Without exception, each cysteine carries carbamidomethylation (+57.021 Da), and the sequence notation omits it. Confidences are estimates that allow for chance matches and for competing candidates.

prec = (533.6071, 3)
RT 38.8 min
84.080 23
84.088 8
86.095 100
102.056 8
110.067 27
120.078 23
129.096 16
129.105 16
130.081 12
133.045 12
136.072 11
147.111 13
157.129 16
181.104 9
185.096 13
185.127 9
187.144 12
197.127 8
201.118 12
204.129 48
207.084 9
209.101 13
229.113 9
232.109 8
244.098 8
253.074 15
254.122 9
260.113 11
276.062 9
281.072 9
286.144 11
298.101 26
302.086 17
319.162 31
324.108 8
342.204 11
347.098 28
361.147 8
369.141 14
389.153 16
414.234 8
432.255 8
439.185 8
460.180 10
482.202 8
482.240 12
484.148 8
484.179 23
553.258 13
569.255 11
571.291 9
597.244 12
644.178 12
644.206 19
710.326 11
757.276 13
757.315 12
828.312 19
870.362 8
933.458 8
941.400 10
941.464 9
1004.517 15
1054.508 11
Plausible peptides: {"IAICHACDLLIDGK": "firm, 99%"}
PTMs: only the fixed ones
Monoisotopic mass: 1597.7956 Da
Share of listed intensity explained: 25%
Bonds covered: 7 of 13
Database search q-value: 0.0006
Protein: Aspartate ammonia-lyase (aspA, P56149)
Neutral mass: 1597.799 Da
Residues whose order the peaks leave open: I1-A2, I3-C4, C7-D8, D12-G13
Matched peaks:
84.080 23 "Imm-K-NH3"
84.088 8 "unknown"
86.095 100 "Imm-L/I"
102.056 8 "unknown"
110.067 27 "unknown"
120.078 23 "unknown"
129.096 16 "unknown"
129.105 16 "unknown"
130.081 12 "unknown"
133.045 12 "unknown"
136.072 11 "unknown"
147.111 13 "y1"
157.129 16 "unknown"
181.104 9 "unknown"
185.096 13 "unknown"
185.127 9 "b2"
187.144 12 "unknown"
197.127 8 "unknown"
201.118 12 "unknown"
204.129 48 "unknown"
207.084 9 "unknown"
209.101 13 "unknown"
229.113 9 "unknown"
232.109 8 "unknown"
244.098 8 "unknown"
253.074 15 "unknown"
254.122 9 "unknown"
260.113 11 "unknown"
276.062 9 "unknown"
281.072 9 "unknown"
286.144 11 "unknown"
298.101 26 "unknown"
302.086 17 "unknown"
319.162 31 "y3"
324.108 8 "unknown"
342.204 11 "DLL internal"
347.098 28 "unknown"
361.147 8 "unknown"
369.141 14 "unknown"
389.153 16 "unknown"
414.234 8 "y4-H2O"
432.255 8 "unknown"
439.185 8 "unknown"
460.180 10 "unknown"
482.202 8 "unknown"
482.240 12 "unknown"
484.148 8 "unknown"
484.179 23 "unknown"
553.258 13 "unknown"
569.255 11 "unknown"
571.291 9 "y10++"
597.244 12 "unknown"
644.178 12 "unknown"
644.206 19 "unknown"
710.326 11 "unknown"
757.276 13 "unknown"
757.315 12 "unknown"
828.312 19 "unknown"
870.362 8 "unknown"
933.458 8 "y8"
941.400 10 "b8"
941.464 9 "unknown"
1004.517 15 "y9"
1054.508 11 "unknown"

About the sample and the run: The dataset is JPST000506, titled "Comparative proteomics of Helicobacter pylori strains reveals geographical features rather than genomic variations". Conditions of this sample: organism: Helicobacter pylori. The proteins underwent trypsin digestion.